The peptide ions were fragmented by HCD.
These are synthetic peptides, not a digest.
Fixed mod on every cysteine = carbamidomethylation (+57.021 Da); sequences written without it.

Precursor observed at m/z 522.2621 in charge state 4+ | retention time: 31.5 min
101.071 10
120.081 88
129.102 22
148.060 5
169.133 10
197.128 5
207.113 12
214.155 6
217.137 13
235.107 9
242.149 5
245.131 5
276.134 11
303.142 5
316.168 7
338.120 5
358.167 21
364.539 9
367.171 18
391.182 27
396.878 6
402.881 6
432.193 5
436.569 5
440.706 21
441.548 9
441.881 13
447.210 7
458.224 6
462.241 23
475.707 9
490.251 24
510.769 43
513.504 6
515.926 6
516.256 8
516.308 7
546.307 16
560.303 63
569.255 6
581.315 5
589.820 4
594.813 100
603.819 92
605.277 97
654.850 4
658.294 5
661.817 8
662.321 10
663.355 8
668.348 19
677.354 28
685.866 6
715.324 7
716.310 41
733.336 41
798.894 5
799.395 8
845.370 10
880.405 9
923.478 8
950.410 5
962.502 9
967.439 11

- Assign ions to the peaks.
  immonium Q 101.071 | immonium F 120.081 | y1 148.060 | internal-PV-CO 169.133 | internal-PV 197.128 | internal-SF-CO 207.113 | a2 217.137 | internal-SF 235.107 | b2 245.131 | internal-FQ 276.134 | y5++ 303.142 | y6-H2O++ 358.167 | y6++ 367.171 | y3 391.182 | b11+++ 402.881 | y7-NH3++ 432.193 | y7++ 440.706 | internal-DVKD 458.224 | b8++ 462.241 | y8-NH3++ 475.707 | y4 490.251 | b9++ 510.769 | b10++ 560.303 | b11-H2O++ 594.813 | b11++ 603.819 | y5 605.277 | b12-H2O++ 668.348 | b12++ 677.354 | y6-H2O 715.324 | y6-NH3 716.310 | y6 733.336 | b14++ 798.894 | b14++ M+1 799.395 | y7 880.405 | b8 923.478 | y8-NH3 950.410 | y8 967.439

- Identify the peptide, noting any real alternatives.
  LMKIHGQDPVSFQDVKDE (99%)

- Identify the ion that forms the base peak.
  m/z 594.813 corresponds to b11-H2O++, i.e. the first 11 residues (LMKIHGQDPVS), charge 2+ after loss of water.